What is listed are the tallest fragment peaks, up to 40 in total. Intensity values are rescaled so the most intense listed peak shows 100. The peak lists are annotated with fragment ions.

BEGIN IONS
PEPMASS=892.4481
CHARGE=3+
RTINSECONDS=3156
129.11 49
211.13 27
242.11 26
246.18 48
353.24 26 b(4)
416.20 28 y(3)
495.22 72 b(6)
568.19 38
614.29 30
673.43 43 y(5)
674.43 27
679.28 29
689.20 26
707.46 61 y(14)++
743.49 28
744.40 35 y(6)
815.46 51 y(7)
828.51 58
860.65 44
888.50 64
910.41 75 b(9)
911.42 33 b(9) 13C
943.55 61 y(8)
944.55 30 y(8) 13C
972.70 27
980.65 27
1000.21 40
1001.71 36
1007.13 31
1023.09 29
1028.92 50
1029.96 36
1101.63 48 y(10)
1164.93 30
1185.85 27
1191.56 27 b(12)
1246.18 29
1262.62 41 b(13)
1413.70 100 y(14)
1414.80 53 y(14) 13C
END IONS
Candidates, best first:
* AHSGAAPW(+3.99)QPLAAPSGASAQAAEQLQR, 40%
Observed mass: 2674.322 Da

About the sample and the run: Sample organism: Homo sapiens. Experimental condition: strain: HEK293T; material: cells; extract: GFP-Trap immunoprecipitate, on-bead tryptic digest. Digestion protease: trypsin. The instrument was Orbitrap Fusion, and the fragmentation method was HCD. Fragment tolerance: 0.5 m/z.